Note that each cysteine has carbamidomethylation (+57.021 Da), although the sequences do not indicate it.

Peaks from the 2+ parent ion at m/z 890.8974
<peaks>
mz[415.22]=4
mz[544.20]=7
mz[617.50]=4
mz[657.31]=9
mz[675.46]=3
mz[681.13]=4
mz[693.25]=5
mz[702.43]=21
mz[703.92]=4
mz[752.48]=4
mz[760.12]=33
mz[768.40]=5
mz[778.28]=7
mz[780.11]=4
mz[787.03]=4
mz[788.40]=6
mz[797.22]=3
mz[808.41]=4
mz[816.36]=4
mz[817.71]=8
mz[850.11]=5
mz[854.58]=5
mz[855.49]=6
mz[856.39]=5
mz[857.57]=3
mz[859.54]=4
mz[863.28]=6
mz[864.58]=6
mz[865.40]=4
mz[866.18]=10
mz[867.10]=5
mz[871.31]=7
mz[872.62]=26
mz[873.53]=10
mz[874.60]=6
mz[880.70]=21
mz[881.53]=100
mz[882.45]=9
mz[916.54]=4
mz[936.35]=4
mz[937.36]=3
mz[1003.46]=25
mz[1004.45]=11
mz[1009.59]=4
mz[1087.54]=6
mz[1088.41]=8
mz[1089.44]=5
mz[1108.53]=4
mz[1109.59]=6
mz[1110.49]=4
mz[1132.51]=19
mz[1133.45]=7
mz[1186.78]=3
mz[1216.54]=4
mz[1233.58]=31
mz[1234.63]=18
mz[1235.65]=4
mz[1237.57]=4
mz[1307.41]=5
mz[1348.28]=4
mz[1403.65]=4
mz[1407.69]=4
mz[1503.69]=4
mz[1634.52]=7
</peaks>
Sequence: FDDGLTESQMLEHMK
Estimated confidence: very high, 99%
Modified residues: none
Theoretical neutral mass: 1779.7808 Da
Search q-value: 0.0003
Protein match: Glycine cleavage system P protein (KP509_33G048300, A0A8T2QQG9)
Residues: 118-132
Annotated peaks:
<peaks>
mz[415.22]=4 y3
mz[544.20]=7 y4
mz[617.50]=4 ?
mz[657.31]=9 y5
mz[675.46]=3 ?
mz[681.13]=4 ?
mz[693.25]=5 ?
mz[702.43]=21 y12(2+)
mz[703.92]=4 ?
mz[752.48]=4 ?
mz[760.12]=33 y13(2+)
mz[768.40]=5 ?
mz[778.28]=7 b7
mz[780.11]=4 ?
mz[787.03]=4 ?
mz[788.40]=6 y6
mz[797.22]=3 ?
mz[808.41]=4 ?
mz[816.36]=4 ?
mz[817.71]=8 y14(2+) or b14(2+)
mz[850.11]=5 ?
mz[854.58]=5 ?
mz[855.49]=6 ?
mz[856.39]=5 ?
mz[857.57]=3 ?
mz[859.54]=4 ?
mz[863.28]=6 ?
mz[864.58]=6 ?
mz[865.40]=4 ?
mz[866.18]=10 ?
mz[867.10]=5 ?
mz[871.31]=7 ?
mz[872.62]=26 ?
mz[873.53]=10 ?
mz[874.60]=6 ?
mz[880.70]=21 ?
mz[881.53]=100 p-H2O(2+)
mz[882.45]=9 ?
mz[916.54]=4 y7
mz[936.35]=4 ?
mz[937.36]=3 ?
mz[1003.46]=25 y8
mz[1004.45]=11 y8 13C
mz[1009.59]=4 ?
mz[1087.54]=6 ?
mz[1088.41]=8 ?
mz[1089.44]=5 ?
mz[1108.53]=4 ?
mz[1109.59]=6 ?
mz[1110.49]=4 ?
mz[1132.51]=19 y9
mz[1133.45]=7 y9 13C
mz[1186.78]=3 ?
mz[1216.54]=4 y10-NH3
mz[1233.58]=31 y10
mz[1234.63]=18 y10 13C
mz[1235.65]=4 ?
mz[1237.57]=4 b11
mz[1307.41]=5 ?
mz[1348.28]=4 ?
mz[1403.65]=4 y12
mz[1407.69]=4 ?
mz[1503.69]=4 b13
mz[1634.52]=7 b14
</peaks>

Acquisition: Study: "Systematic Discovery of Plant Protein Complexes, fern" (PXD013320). Organism: Ceratopteris richardii. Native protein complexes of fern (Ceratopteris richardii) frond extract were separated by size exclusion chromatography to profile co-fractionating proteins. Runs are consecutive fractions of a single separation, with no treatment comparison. Sample conditions: run type: fraction series; material: frond extract; extract: native extract, size exclusion chromatography. The digest was prepared with trypsin. The instrument was Orbitrap Fusion. Fragments were measured at unit resolution, so match them within 0.5 m/z.